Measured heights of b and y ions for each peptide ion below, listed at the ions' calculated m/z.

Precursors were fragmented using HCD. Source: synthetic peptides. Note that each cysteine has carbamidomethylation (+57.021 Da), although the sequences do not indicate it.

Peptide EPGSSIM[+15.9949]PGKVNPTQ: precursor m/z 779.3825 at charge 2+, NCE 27
peak 147.0764 26 <y1>
peak 227.1026 2 <b2>
peak 248.1241 10 <y2>
peak 345.1768 86 <y3>
peak 371.1561 2 <b4>
peak 458.1881 3 <b5>
peak 459.2198 19 <y4>
peak 494.2500 6 <y9^2>
peak 550.7921 3 <y10^2>
peak 558.2882 3 <y5>
peak 571.2722 7 <b6>
peak 655.8241 1 <b13^2>
peak 666.3348 1 <y13^2>
peak 686.3832 3 <y6>
peak 706.3480 5 <b14^2>
peak 714.8612 8 <y14^2>
peak 718.3076 13 <b7>
peak 743.4046 5 <y7>
peak 840.4574 100 <y8>
peak 987.4928 37 <y9>
peak 1099.5452 2 <b11>
peak 1100.5769 9 <y10>
peak 1187.6089 7 <y11>
peak 1213.5881 9 <b12>
peak 1274.6409 1 <y12>
peak 1331.6624 3 <y13>

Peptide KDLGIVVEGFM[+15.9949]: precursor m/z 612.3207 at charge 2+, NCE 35
peak 166.0532 100 <y1>
peak 244.1292 10 <b2>
peak 313.1216 22 <y2>
peak 357.2133 7 <b3>
peak 370.1431 12 <y3>
peak 414.2347 5 <b4>
peak 499.1857 7 <y4>
peak 527.3188 15 <b5>
peak 598.2542 4 <y5>
peak 626.3872 11 <b6>
peak 697.3225 3 <y6>
peak 725.4556 5 <b7>
peak 854.4982 3 <b8>
peak 911.5197 5 <b9>
peak 1058.5880 3 <b10>

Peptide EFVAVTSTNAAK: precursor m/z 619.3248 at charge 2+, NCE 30
peak 147.1128 4 <y1>
peak 218.1499 4 <y2>
peak 277.1183 68 <b2>
peak 289.1870 4 <y3>
peak 376.1867 26 <b3>
peak 396.2165 2 <y8^2>
peak 403.2299 6 <y4>
peak 447.2238 18 <b4>
peak 504.2776 8 <y5>
peak 591.3097 27 <y6>
peak 692.3574 100 <y7>
peak 734.3719 1 <b7>
peak 791.4258 53 <y8>
peak 862.4629 78 <y9>
peak 961.5313 27 <y10>

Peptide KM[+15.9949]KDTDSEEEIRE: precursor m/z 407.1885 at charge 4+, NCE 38
peak 148.0604 9 <y1>
peak 209.1264 2 <y3^2>
peak 276.1376 8 <b2>
peak 304.1616 78 <y2>
peak 310.6573 3 <b5^2>
peak 368.1707 6 <b6^2>
peak 404.2326 2 <b3>
peak 411.6867 9 <b7^2>
peak 417.2456 100 <y3>
peak 476.2080 4 <b8^2>
peak 519.2595 3 <b4>
peak 540.7293 2 <b9^2>
peak 546.2882 36 <y4>
peak 620.3073 8 <b5>
peak 675.3308 6 <y5>
peak 735.3342 4 <b6>
peak 951.4088 1 <b8>